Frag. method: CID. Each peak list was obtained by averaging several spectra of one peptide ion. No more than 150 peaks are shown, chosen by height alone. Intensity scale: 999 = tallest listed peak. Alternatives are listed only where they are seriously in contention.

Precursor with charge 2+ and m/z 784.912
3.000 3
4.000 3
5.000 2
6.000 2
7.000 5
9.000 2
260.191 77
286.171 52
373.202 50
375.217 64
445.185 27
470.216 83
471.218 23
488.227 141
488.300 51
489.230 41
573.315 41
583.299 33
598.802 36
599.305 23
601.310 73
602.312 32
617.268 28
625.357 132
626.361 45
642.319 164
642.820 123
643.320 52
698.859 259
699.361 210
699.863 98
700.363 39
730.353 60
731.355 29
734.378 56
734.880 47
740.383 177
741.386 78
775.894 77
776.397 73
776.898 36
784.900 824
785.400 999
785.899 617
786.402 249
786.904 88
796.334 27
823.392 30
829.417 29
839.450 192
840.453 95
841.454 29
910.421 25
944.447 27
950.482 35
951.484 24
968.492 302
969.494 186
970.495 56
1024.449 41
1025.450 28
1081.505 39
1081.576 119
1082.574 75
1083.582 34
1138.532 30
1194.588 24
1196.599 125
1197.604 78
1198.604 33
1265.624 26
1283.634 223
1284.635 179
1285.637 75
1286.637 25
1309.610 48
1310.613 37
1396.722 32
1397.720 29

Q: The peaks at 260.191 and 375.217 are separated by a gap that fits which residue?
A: The gap equals 115.026 and corresponds to aspartate (D), which has a residue mass of 115.027.

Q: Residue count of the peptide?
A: It contains 14 residues.

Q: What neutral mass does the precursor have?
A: Subtract 1.00728 from the m/z and multiply the result by 2: 1567.809 Da.

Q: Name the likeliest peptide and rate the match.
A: TAISDIEVDHIDLK
Assignment confidence: 99%
Other contenders: none

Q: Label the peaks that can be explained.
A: y2 at 260.191 | y3 at 375.217 | y4 at 488.300 | y5 at 625.357 | y6 at 740.383 | y7 at 839.450 | y8 at 968.492 | y9 at 1081.576 | y10 at 1196.599 | y10(2+) at 598.802 | y11 at 1283.634 | y11(2+) at 642.319 | y12 at 1396.722 | y12(2+) at 698.859 | y13(2+) at 734.378 | b3 at 286.171 | b4 at 373.202 | b5 at 488.227 | b6 at 601.310 | b7 at 730.353 | b8 at 829.417 | b9 at 944.447 | b10 at 1081.505 | b11 at 1194.588 | b12 at 1309.610 | y8-18 at 950.482 | y11-18 at 1265.624 | b5-18 at 470.216 | b6-18 at 583.299 | a6 at 573.315 | prec-18(2+) at 775.894 | prec(2+) at 784.900 | int. SDIE at 445.185 | b5-18 M+1 at 471.218 | b5 M+1 at 489.230 | y10(2+) M+1 at 599.305 | b6 M+1 at 602.312 | y5 M+1 at 626.361 | y11(2+) M+1 at 642.820 | y11(2+) M+2 at 643.320 | y12(2+) M+1 at 699.361 | y12(2+) M+2 at 699.863 | y12(2+) M+3 at 700.363 | b7 M+1 at 731.355 | y13(2+) M+1 at 734.880 | y6 M+1 at 741.386 | prec-18(2+) M+1 at 776.397 | prec-18(2+) M+2 at 776.898 | prec(2+) M+1 at 785.400 | prec(2+) M+2 at 785.899 | prec(2+) M+3 at 786.402 | y7 M+1 at 840.453 | y7 M+2 at 841.454 | y8-18 M+1 at 951.484 | y8 M+1 at 969.494 | y8 M+2 at 970.495 | y9 M+1 at 1082.574 | y9 M+2 at 1083.582 | y10 M+1 at 1197.604 | y10 M+2 at 1198.604 | y11 M+1 at 1284.635 | y11 M+2 at 1285.637 | y11 M+3 at 1286.637 | b12 M+1 at 1310.613 | y12 M+1 at 1397.720

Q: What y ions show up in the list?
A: y2, y3, y4, y5, y6, y7, y8, y9, y10, y11, y12 and y13.

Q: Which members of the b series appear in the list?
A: b3, b4, b5, b6, b7, b8, b9, b10, b11 and b12.

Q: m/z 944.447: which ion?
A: mz=944.447; ion=b9; description=the first 9 residues (TAISDIEVD), charge 1+